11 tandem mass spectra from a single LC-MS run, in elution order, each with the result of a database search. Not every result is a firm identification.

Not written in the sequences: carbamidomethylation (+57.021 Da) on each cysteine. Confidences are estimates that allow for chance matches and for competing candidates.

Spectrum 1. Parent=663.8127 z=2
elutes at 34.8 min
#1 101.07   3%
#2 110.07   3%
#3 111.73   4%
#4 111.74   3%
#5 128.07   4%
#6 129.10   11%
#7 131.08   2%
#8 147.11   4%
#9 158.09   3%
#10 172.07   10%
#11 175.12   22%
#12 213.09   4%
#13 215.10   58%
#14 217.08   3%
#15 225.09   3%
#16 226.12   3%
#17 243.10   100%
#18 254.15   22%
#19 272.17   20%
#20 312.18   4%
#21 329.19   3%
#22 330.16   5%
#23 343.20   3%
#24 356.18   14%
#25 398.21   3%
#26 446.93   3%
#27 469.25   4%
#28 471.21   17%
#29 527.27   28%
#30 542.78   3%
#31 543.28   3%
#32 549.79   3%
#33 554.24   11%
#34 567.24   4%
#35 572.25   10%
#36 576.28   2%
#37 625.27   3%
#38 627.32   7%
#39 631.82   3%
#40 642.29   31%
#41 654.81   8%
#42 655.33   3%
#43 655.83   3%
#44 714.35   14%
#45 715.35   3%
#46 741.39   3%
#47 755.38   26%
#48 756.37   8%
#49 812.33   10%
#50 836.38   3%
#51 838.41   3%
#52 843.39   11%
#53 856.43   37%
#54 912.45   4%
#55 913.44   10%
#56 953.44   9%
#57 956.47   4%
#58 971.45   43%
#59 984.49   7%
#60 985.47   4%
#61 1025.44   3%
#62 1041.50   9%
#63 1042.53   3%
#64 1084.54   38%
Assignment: [+26.0157]-SELDTIDSQHR
Reliability: fairly confident, 85%
Runners-up: nothing close
Modifications: an acetaldehyde adduct on the N-terminus
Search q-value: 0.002
Peaks accounted for: {"b2": 243.10, "a2": 215.10, "y8": 971.45, "y9": 1084.54, "y7": 856.43, "y5": 642.29, "y4": 527.27, "y6": 755.38, "y1": 175.12, "b4": 471.21, "b3": 356.18, "b5-H2O": 554.24, "b5": 572.25, "y8-H2O": 953.44, "prec-H2O²⁺": 654.81, "LDT internal": 330.16, "y2": 312.18, "immonium H": 110.07, "DT internal": 217.08, "y5-NH3": 625.27, "y7-H2O": 838.41, "b2-H2O": 225.09, "y1-NH3": 158.09, "immonium Q": 101.07}

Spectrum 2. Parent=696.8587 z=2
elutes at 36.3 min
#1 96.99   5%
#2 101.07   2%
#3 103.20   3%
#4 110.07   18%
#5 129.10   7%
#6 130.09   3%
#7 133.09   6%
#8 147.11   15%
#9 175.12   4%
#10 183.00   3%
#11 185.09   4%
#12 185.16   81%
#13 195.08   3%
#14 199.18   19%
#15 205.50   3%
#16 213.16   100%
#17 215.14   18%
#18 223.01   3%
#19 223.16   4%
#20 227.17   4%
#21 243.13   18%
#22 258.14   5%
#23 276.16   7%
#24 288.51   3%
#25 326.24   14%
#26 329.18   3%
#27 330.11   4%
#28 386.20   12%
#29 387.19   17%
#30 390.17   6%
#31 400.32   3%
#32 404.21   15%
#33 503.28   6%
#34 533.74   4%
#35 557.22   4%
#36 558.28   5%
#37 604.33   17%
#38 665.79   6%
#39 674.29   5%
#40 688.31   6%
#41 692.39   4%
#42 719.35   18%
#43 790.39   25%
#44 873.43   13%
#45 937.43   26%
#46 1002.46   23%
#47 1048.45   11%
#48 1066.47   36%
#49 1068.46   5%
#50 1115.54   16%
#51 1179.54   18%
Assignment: VLIEM[+15.9949]ADTVQEK selected as M+1
Reliability: confident, 99%
Runners-up: nothing close
Modifications: oxidation on M5
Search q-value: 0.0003
Source protein: Inactive phospholipase C-like protein 1 (Plcl1, Q3USB7)
Peaks accounted for: {"b2": 213.16, "a2": 185.16, "y9": 1066.47, "y8": 937.43, "y7": 790.39, "LI-CO internal": 199.18, "y6": 719.35, "IE internal": 243.13, "IE-CO internal": 215.14, "y3-NH3": 387.19, "y5": 604.33, "y3": 404.21, "y1": 147.11, "b3": 326.24, "y8-CH4SO": 873.43, "y3-H2O": 386.20, "y9-H2O": 1048.45, "y1-H2O": 129.10, "y2": 276.16, "IEM[+15.9949] internal": 390.17, "y4": 503.28, "y2-H2O": 258.14, "LI internal": 227.17, "y9²⁺": 533.74, "y1-NH3": 130.09, "TVQ internal": 329.18, "immonium Q": 101.07}

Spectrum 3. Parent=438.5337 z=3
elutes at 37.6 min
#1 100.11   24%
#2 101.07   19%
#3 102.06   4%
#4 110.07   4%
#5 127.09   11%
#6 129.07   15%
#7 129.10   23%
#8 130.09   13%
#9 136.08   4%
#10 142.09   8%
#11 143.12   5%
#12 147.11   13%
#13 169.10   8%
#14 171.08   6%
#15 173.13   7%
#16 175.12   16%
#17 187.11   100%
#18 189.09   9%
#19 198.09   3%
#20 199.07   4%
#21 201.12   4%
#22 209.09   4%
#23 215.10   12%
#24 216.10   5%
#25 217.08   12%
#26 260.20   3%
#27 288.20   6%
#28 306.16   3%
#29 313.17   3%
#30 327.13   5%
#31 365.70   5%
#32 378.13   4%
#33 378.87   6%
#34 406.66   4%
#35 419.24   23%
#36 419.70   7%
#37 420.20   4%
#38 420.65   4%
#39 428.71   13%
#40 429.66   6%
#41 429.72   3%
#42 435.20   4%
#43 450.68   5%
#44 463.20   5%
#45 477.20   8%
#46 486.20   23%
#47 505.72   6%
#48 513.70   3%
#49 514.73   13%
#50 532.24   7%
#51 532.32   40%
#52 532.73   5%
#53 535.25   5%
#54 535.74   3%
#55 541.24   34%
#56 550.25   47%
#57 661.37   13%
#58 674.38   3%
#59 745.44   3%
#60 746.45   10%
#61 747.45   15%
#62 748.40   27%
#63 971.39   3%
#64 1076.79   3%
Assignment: DVAGDASESALLK with a calcium ion in place of two protons (+37.947 Da); the site is not settled
Reliability: tentative, 40%
Runners-up: nothing close
Peaks accounted for: {"a2": 187.11, "y11²⁺": 550.25, "y11-H2O²⁺": 541.24, "y1-H2O": 129.10, "y1-NH3": 130.09, "y10²⁺": 514.73, "y1": 147.11, "y8²⁺": 428.71, "b2": 215.10, "y8-H2O²⁺": 419.70, "y10-H2O²⁺": 505.72, "y8-NH3²⁺": 420.20, "y2": 260.20}

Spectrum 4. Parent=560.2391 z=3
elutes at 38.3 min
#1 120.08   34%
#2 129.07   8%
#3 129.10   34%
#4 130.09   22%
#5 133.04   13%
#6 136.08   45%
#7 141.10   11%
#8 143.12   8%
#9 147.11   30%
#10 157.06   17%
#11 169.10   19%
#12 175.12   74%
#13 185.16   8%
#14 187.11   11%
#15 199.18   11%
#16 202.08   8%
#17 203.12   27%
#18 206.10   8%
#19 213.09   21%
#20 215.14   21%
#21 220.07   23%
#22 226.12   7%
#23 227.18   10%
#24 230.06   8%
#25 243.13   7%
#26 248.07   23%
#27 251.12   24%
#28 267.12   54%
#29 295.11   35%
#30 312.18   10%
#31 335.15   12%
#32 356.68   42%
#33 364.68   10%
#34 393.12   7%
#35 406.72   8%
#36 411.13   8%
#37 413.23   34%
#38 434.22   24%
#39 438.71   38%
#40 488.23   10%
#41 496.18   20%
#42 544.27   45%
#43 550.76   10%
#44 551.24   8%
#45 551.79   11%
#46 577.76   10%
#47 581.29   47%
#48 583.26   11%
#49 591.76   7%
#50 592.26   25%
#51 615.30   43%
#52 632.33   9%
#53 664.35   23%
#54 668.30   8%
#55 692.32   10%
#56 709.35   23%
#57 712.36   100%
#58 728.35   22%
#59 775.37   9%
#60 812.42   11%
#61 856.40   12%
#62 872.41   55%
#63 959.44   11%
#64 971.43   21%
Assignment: M[+15.9949]FSNPDN[+0.9840]GSPAMTHR
Reliability: fairly confident, 90%
Runners-up: nothing close
Modifications: oxidation on M1 and deamidation on N7
Source protein: Electrogenic sodium bicarbonate cotransporter 1 (Slc4a4, O88343)
Peaks accounted for: {"y6": 712.36, "y1": 175.12, "a2": 267.12, "y4": 544.27, "y5": 615.30, "y6²⁺": 356.68, "b2": 295.11, "y3": 413.23, "immonium F": 120.08, "y11²⁺": 592.26, "y9": 971.43, "PD internal": 213.09, "b4": 496.18, "PA internal": 169.10, "y8": 856.40, "PA-CO internal": 141.10, "y11-H2O²⁺": 583.26, "y2": 312.18, "SN internal": 202.08}

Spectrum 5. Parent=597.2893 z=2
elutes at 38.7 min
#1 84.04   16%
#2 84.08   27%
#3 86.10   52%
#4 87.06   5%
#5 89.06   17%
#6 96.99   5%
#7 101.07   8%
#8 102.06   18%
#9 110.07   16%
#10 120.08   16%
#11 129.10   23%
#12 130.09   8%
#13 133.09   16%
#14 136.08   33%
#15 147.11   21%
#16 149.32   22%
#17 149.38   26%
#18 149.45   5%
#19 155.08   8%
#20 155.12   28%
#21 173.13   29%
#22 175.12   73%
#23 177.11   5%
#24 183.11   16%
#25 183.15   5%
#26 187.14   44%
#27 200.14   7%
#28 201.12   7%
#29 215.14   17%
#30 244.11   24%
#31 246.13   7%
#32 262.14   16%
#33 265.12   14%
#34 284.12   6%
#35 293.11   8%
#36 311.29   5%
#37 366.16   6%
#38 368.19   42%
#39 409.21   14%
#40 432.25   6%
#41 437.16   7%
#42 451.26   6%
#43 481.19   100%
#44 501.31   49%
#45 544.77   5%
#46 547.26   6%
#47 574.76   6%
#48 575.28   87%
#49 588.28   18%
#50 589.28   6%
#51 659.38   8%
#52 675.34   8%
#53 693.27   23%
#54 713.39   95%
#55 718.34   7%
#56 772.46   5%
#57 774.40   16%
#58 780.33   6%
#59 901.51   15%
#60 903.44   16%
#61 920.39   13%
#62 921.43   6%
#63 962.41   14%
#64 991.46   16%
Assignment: TLEDPDLNVR, carrying a sodium ion in place of a proton (+21.982 Da) at an undetermined site
Reliability: fairly confident, 90%
Runners-up: nothing close
Source protein: Cullin-associated NEDD8-dissociated protein 1 (Cand1, Q6ZQ38)
Peaks accounted for: {"b4": 481.19, "y6": 713.39, "y1": 175.12, "immonium L/I": 86.10, "y4": 501.31, "a2": 187.14, "b6": 693.27, "prec-H2O²⁺": 588.28, "b2": 215.14, "y8-NH3": 962.41, "b8": 920.39, "b3": 366.16, "immonium N": 87.06}

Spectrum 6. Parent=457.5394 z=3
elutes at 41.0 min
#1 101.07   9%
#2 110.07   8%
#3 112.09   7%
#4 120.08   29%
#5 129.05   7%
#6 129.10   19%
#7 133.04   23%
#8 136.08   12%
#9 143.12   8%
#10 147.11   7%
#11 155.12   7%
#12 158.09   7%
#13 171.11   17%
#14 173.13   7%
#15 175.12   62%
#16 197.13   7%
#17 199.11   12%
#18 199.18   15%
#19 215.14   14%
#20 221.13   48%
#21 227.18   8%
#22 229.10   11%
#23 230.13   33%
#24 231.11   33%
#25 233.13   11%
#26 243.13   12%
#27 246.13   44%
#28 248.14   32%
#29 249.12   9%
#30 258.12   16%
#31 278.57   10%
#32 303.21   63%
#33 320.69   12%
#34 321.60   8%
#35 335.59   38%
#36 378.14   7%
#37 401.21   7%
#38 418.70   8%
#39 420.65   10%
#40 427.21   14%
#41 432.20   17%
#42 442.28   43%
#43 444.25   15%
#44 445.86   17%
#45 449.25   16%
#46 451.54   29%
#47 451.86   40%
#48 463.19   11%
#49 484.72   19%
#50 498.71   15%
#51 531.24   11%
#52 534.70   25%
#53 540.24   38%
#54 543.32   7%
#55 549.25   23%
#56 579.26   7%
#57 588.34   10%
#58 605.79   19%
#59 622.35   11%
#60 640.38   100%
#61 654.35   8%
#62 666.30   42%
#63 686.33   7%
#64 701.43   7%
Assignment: CLEDNLGIDKR with a calcium ion in place of two protons (+37.947 Da) (unlocalised)
Reliability: fairly confident, 90%
Runners-up: nothing close
Peaks accounted for: {"y2": 303.21, "y1": 175.12, "a2": 246.13, "prec-NH3³⁺": 451.86, "y9-H2O²⁺": 540.24, "prec-H2O³⁺": 451.54, "a1": 133.04, "y9²⁺": 549.25, "y10²⁺": 605.79, "y8²⁺": 484.72, "y5": 588.34, "y6": 701.43, "y1-NH3": 158.09, "y3-NH3": 401.21, "immonium R-NH3": 112.09}

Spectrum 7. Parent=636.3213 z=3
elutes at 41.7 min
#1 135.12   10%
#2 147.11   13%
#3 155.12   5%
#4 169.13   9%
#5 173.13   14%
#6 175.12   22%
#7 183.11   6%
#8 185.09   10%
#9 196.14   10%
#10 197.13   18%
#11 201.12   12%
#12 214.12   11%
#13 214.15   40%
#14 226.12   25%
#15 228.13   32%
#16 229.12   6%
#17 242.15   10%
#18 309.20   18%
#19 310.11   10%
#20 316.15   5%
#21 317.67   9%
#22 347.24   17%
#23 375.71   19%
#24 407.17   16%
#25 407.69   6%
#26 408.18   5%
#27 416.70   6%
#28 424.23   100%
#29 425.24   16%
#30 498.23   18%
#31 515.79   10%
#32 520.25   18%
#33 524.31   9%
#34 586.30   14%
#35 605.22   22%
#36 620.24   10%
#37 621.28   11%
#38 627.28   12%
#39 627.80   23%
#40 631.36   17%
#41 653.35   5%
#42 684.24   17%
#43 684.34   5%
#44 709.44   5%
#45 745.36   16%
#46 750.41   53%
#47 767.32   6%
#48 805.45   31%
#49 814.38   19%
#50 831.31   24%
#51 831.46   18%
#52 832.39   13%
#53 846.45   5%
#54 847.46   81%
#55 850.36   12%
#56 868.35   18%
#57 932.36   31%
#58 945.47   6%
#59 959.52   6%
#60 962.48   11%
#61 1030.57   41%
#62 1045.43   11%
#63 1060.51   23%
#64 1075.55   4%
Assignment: IPHGDPQSLDPPEVSNAK[+6.0201]
Reliability: confident, 99%
Runners-up: nothing close
Modifications: a heavy SILAC label on K18
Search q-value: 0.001
Source protein: A-type potassium channel modulatory protein DPP6 (Dpp6, Q9Z218)
Peaks accounted for: {"y8²⁺": 424.23, "y8": 847.46, "y7": 750.41, "b10": 1060.51, "b12²⁺": 627.80, "b8-H2O": 814.38, "y7²⁺": 375.71, "b5": 520.25, "y4": 425.24, "b7": 745.36, "PHGD internal": 407.17, "b8": 832.39, "y9": 962.48, "HGD internal": 310.11, "y1-H2O": 135.12, "y5": 524.31, "b8-H2O²⁺": 407.69, "b8²⁺": 416.70, "b9": 945.47, "SLD internal": 316.15, "b8-NH3²⁺": 408.18, "y6": 653.35, "y10": 1075.55}

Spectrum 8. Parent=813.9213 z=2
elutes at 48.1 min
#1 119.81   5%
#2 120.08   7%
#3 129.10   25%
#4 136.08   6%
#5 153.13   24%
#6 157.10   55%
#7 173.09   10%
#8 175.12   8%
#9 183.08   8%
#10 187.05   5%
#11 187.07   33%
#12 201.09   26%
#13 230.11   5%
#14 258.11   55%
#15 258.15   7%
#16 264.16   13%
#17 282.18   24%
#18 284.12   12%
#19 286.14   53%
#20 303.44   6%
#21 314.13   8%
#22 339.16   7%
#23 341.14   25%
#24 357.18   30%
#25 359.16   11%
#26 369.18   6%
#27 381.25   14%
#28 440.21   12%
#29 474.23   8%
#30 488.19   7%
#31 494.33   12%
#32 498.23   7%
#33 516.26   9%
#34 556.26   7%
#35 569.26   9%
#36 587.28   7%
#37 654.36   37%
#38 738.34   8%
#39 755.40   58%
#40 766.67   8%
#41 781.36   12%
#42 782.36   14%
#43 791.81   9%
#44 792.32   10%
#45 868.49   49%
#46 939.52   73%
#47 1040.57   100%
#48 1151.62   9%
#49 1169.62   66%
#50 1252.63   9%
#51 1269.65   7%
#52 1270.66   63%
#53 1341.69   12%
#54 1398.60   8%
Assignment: VGEATETALTCLVEK[+6.0201]
Reliability: confident, 99%
Runners-up: nothing close
Modifications: a heavy SILAC label on K15
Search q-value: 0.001
Peaks accounted for: {"y9": 1040.57, "y8": 939.52, "y10": 1169.62, "y11": 1270.66, "y6": 755.40, "GEA internal": 258.11, "b2": 157.10, "b3": 286.14, "y7": 868.49, "y5": 654.36, "GE internal": 187.07, "b4": 357.18, "EA internal": 201.09, "a2": 129.10, "y1": 153.13, "y2": 282.18, "y3": 381.25, "y2-H2O": 264.16, "b5-H2O": 440.21, "y12": 1341.69, "y4": 494.33, "GEAT internal": 359.16, "AT internal": 173.09, "y10-H2O": 1151.62, "b6-H2O": 569.26, "y11-H2O": 1252.63, "a3": 258.15, "b4-H2O": 339.16}

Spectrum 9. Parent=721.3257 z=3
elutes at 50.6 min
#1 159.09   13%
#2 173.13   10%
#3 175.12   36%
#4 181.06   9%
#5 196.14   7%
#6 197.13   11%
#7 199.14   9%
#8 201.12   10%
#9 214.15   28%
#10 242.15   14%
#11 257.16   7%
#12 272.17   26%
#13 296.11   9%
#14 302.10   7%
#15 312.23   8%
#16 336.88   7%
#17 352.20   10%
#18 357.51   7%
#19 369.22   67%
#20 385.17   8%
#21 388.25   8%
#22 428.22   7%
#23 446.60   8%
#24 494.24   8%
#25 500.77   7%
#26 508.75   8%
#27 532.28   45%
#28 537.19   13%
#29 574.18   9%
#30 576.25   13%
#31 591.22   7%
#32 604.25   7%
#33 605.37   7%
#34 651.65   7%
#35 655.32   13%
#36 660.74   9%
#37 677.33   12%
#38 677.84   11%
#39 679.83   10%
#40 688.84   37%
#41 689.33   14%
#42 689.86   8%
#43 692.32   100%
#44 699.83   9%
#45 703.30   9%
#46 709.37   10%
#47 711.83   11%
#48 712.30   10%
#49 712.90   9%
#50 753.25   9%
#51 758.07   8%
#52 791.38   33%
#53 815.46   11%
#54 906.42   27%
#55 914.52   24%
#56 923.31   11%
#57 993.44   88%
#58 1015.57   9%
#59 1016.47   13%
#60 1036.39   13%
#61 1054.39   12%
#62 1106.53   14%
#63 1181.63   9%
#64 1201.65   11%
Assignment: DGEGACYTSLISDVCYPPR selected as M+2
Reliability: confident, 99%
Runners-up: nothing close
Modifications: only the fixed ones
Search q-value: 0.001
Source protein: Reticulon-1 (Rtn1, Q8K0T0)
Peaks accounted for: {"y5": 692.32, "y8": 993.44, "y3": 369.22, "y4": 532.28, "y1": 175.12, "y6": 791.38, "y7": 906.42, "y2": 272.17, "y9": 1106.53, "b10-H2O": 1036.39, "b9-H2O": 923.31, "SL internal": 201.12, "y3-NH3": 352.20, "SL-CO internal": 173.13, "b7": 753.25, "b3": 302.10}

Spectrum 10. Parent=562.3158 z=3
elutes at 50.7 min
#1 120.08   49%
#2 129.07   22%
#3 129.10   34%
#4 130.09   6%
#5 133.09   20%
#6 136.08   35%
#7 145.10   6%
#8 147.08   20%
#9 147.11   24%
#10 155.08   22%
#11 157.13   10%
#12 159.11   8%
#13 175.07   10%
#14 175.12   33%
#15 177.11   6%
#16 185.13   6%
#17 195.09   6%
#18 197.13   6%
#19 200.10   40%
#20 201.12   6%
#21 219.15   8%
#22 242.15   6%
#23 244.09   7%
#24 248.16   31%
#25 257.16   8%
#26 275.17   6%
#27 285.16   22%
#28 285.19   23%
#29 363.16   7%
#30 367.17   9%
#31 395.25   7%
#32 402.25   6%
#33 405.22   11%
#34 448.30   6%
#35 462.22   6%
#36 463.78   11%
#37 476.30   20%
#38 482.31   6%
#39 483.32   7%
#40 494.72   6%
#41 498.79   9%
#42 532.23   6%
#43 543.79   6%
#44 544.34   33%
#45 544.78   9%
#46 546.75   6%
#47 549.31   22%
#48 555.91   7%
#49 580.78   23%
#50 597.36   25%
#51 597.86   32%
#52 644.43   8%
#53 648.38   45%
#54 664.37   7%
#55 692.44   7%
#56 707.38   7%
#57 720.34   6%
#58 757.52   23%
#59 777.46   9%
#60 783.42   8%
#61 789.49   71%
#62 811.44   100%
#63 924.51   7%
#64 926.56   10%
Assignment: SSSDLPAVHPPLPPLR selected as M+2
Reliability: confident, 99%
Runners-up: nothing close
Modifications: none
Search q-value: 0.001
Source protein: ArfGAP with SH3 domain, ankyrin repeat and PH domain 2 (Asap2, E9PX52)
Peaks accounted for: {"y7": 789.49, "y1": 175.12, "y11²⁺+i": 597.86, "y11²⁺": 597.36, "a2": 147.08, "PAVH internal": 405.22, "y8²⁺": 463.78, "y8": 926.56, "b2": 175.07, "b11²⁺": 544.78, "y7²⁺": 395.25, "y6": 692.44, "b3-H2O": 244.09, "y4": 482.31}

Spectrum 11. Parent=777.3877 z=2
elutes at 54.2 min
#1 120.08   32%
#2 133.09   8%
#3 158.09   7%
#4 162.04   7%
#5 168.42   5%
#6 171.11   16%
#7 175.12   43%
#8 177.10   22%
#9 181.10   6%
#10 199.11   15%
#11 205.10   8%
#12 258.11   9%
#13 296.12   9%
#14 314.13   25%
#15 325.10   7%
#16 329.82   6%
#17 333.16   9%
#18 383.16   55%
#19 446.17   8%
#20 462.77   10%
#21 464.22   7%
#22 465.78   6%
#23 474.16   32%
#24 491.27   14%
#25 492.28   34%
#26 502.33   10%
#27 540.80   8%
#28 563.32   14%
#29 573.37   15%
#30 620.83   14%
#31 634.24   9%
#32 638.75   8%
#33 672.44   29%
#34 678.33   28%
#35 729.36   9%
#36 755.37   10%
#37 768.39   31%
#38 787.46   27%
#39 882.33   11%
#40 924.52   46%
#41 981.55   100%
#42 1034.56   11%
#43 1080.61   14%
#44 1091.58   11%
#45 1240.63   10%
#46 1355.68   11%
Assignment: [+26.0157]-ATDCVGHDVATLLR
Reliability: fairly confident, 85%
Runners-up: nothing close
Modifications: an acetaldehyde adduct on the N-terminus
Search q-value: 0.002
Source protein: Hexokinase-1 (Hk1, P17710)
Peaks accounted for: {"y9": 981.55, "y8": 924.52, "y1": 175.12, "b4": 474.16, "prec-H2O²⁺": 768.39, "y6": 672.44, "y12²⁺": 678.33, "y7": 787.46, "b3": 314.13, "a2": 171.11, "b2": 199.11, "y5": 573.37, "y10": 1080.61, "y11²⁺": 620.83, "y9²⁺": 491.27, "y12": 1355.68, "b8": 882.33, "y4": 502.33, "y11": 1240.63, "y8²⁺": 462.77, "b3-H2O": 296.12, "y10²⁺": 540.80, "a4": 446.17, "y1-NH3": 158.09, "b2-H2O": 181.10}

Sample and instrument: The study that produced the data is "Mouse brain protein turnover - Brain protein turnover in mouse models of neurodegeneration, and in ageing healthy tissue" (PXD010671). In terms of species, the sample is from Mus musculus. Recorded for this sample: medium: heavy lysine (13C6-lysine) diet. Cleavage enzyme: trypsin. Instrument = Q Exactive; fragmentation = HCD.